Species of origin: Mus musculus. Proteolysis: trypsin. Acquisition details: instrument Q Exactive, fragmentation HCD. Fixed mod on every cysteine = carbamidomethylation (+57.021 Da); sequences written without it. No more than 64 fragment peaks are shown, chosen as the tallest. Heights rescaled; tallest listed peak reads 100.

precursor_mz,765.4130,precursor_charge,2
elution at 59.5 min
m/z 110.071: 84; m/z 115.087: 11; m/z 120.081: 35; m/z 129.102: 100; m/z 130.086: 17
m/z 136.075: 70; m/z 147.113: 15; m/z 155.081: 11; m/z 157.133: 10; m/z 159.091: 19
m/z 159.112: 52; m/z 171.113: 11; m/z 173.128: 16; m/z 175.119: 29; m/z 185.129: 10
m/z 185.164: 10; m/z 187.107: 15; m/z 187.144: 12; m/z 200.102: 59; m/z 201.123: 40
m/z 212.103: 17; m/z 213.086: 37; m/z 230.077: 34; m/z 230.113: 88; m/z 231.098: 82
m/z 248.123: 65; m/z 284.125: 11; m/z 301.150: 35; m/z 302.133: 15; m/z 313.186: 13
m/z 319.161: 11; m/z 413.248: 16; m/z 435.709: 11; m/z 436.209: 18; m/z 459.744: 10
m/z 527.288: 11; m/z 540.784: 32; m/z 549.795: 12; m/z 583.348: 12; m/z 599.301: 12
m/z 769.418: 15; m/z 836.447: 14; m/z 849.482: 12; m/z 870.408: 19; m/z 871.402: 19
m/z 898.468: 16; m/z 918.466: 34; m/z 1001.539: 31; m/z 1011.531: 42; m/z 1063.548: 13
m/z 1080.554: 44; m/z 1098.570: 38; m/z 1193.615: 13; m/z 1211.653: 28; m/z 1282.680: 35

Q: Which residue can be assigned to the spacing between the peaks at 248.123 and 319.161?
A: With a residue mass of 71.037, alanine (A) matches the gap of 71.038.

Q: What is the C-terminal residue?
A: Threonine (T).

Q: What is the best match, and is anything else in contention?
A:
1. LGK[GG]GGLEELSLAQT, probability 99%

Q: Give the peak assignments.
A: 248.123 y2 | 319.161 y3 | 171.113 b2 | 413.248 b3 | 527.288 b5 | 769.418 b7 | 898.468 b8 | 1011.531 b9 | 1098.570 b10 | 549.795 b10^2 | 1211.653 b11 | 1282.680 b12 | 230.113 y2-18 | 231.098 y2-17 | 301.150 y3-18 | 302.133 y3-17 | 1080.554 b10-18 | 540.784 b10-18^2 | 313.186 int. LAQ

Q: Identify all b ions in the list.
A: b2, b3, b5, b7, b8, b9, b10, b11 and b12.

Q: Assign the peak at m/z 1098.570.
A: The m/z 1098.570 peak is b10, meaning the first 10 residues (LGKGGLEELS), charge 1+.

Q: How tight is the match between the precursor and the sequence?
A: Theory gives m/z 765.4121; the error is then +1.2 ppm.